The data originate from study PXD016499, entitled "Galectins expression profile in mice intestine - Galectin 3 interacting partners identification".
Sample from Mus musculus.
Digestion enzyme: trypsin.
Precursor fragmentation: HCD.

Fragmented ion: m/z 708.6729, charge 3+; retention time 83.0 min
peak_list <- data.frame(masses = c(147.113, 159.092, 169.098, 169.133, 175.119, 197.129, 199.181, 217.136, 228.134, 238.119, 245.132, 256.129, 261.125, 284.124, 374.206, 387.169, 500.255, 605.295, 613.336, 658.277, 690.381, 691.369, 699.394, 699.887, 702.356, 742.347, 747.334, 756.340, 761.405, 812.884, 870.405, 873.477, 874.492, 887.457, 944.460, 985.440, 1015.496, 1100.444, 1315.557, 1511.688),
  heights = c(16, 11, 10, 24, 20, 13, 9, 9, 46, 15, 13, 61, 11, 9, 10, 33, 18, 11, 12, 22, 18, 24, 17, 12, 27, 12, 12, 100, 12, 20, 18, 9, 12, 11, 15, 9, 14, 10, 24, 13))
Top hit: (ac)-NVMLLPVGSADDGAHSQNEK
Estimated probability: 0.85
Other possibilities: another sequence or form, 0.15
Modified residues: acetylation on the N-terminus | Monoisotopic mass: 2122.9953 Da | Matched intensity: 67% | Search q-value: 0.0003 | Protein match: Cytosolic non-specific dipeptidase (Cndp2, Q9D1A2) | Precursor neutral mass: 2122.997 Da
Explained peaks:
mz,ion
147.113,y1
169.133,internal-PV-CO
197.129,internal-PV
217.136,internal-ML-CO
228.134,a2
238.119,b2-H2O
245.132,internal-ML
256.129,b2
387.169,b3
500.255,b4
605.295,y5
613.336,b5
658.277,y13 2+
742.347,y6
747.334,y15-H2O 2+
756.340,y15 2+
812.884,y16 2+
870.405,y8
985.440,y9
1100.444,y10
1315.557,y13
1511.688,y15